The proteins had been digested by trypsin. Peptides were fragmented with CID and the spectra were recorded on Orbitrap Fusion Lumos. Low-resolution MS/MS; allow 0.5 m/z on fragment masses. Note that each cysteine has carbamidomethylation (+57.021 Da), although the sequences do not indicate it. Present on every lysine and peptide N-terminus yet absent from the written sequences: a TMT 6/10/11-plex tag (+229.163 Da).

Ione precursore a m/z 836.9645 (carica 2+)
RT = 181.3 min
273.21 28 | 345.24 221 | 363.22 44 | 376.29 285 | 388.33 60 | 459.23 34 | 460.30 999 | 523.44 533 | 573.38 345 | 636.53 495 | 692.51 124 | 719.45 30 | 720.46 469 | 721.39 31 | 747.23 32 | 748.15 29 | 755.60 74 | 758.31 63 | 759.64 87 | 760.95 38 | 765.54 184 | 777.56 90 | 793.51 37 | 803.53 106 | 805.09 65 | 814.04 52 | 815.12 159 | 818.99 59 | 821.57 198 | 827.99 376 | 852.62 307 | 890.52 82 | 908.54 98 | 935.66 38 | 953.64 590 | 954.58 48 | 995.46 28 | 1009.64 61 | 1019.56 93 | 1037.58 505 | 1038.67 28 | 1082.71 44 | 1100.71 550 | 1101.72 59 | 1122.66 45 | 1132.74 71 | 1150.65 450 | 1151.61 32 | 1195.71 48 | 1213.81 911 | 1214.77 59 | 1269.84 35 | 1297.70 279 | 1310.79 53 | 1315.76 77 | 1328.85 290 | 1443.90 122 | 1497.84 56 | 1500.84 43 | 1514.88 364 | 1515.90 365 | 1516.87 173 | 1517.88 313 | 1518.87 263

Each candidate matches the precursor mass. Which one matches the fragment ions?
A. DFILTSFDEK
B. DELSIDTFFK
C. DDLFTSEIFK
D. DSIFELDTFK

DDLFTSEIFK, choice C. Per candidate, the matched b and y ions number 5 for A, 6 for B, 18 for C and 9 for D.

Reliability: 0.99
Peaks accounted for: b1 (345.24), y1 (376.29), b2 (460.30), y2 (523.44), b3 (573.38), y3 (636.53), a4 (692.51), b4 (720.46), b4 isotope (721.39), y4 (765.54), a5 (793.51), b5-H2O (803.53), b5 (821.57), p-H2O^2+ (827.99), y5 (852.62), b6-H2O (890.52), b6 (908.54), y6-H2O (935.66), y6 (953.64), y6 isotope (954.58), a7 (1009.64), b7-H2O (1019.56), b7 (1037.58), b7 isotope (1038.67), y7-H2O (1082.71), y7 (1100.71), y7 isotope (1101.72), a8 (1122.66), b8-H2O (1132.74), b8 (1150.65), b8 isotope (1151.61), y8-H2O (1195.71), y8 (1213.81), y8 isotope (1214.77), b9 (1297.70), y9-H2O (1310.79), y9 (1328.85)